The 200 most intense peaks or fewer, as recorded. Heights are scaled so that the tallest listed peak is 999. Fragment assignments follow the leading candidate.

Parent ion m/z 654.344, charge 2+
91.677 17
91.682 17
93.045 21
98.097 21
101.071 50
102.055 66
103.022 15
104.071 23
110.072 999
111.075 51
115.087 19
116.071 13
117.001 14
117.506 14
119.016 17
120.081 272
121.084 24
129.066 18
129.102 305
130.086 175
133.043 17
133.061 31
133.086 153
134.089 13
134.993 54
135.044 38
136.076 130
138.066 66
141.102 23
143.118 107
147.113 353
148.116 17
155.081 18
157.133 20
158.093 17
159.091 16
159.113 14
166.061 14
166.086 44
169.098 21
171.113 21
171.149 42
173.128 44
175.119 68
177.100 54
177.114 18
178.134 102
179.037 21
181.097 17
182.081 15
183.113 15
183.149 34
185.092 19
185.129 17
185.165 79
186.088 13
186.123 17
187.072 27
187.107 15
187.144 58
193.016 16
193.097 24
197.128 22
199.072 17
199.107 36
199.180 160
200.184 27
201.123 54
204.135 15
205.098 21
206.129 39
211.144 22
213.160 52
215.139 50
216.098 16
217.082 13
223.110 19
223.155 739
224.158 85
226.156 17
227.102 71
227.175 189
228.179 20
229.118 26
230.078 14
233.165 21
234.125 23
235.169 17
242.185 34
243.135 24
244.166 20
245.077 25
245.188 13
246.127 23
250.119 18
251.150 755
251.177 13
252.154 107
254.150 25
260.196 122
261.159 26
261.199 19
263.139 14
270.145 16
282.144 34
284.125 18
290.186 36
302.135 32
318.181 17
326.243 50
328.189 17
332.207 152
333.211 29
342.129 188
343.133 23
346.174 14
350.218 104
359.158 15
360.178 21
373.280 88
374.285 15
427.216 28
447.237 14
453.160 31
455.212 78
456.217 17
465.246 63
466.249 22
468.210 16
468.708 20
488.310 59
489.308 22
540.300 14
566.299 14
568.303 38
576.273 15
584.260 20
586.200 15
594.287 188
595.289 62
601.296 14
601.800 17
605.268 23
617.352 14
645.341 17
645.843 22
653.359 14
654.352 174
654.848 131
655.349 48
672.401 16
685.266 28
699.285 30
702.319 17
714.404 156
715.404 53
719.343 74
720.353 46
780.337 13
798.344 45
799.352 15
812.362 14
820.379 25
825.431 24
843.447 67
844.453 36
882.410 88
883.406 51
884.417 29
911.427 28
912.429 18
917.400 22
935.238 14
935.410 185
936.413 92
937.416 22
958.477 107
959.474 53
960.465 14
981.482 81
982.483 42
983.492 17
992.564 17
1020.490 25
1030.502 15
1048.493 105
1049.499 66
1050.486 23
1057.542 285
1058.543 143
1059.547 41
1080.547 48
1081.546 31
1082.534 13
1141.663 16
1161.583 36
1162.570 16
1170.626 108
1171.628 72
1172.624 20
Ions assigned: 147.113 = y1 +K, 260.196 = y2 +I, 488.310 = y4 +EV, 981.482 = y8, 1080.547 = y9 +V, 820.379 = b7, 1048.493 = b9 +EV, 1161.583 = b10 +I, 129.102 = y1-H2O, 130.086 = y1-NH3, 242.185 = y2-H2O, 1030.502 = b9-H2O, 101.071 = a1, 645.341 = precursor-H2O^2+, 645.843 = precursor-NH3^2+, 102.055 = immonium E, 136.076 = immonium Y, 148.116 = y1 13C, 261.199 = y2 13C, 982.483 = y8 13C, 983.492 = y8 13C2, 1049.499 = b9 13C, 1081.546 = y9 13C
First choice: QVVD[Carbamidomethyl]SAYEVIK (prob. 30%) / none of these (prob. 70%)
Neutral mass: 1306.673 Da

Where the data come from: Experimental condition: genotype: wild type; material: lung. The proteins were cleaved with trypsin. The fragmentation method was HCD.